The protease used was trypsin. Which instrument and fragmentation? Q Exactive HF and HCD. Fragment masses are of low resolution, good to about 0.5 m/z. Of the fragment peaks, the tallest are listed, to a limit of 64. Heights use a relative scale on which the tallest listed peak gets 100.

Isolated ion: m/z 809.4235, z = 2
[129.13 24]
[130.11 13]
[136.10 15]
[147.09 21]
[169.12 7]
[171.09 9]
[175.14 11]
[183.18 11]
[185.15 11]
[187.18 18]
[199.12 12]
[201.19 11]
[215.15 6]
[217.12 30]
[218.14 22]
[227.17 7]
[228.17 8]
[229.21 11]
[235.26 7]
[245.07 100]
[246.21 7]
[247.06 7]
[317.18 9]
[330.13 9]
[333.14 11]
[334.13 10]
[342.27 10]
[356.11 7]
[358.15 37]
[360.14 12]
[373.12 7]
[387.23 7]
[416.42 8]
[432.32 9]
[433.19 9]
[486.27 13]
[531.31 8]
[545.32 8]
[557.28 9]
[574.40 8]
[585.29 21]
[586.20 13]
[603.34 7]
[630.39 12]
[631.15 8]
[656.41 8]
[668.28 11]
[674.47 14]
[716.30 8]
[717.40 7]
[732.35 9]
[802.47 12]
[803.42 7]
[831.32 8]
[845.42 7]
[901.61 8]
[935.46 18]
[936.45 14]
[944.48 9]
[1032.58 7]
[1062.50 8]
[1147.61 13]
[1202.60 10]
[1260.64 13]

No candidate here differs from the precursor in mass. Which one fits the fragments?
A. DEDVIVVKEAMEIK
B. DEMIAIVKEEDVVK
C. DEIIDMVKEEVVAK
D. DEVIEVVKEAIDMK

The peptide is DEIIDMVKEEVVAK (C). Count of matched b and y ions: 3 for A, 3 for B, 19 for C and 5 for D.

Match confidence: secure
Interpreted peaks:
129.13  y1-H2O
147.09  y1
201.19  y2-NH3
217.12  a2
218.14  y2
227.17  b2-H2O
245.07  b2
317.18  y3
330.13  a3
358.15  b3
416.42  y4
545.32  y5
574.40  y10++
656.41  y6-H2O
674.47  y6
802.47  y7
803.42  y7 isotope
901.61  y8
944.48  b8
1032.58  y9
1147.61  y10
1202.60  b10
1260.64  y11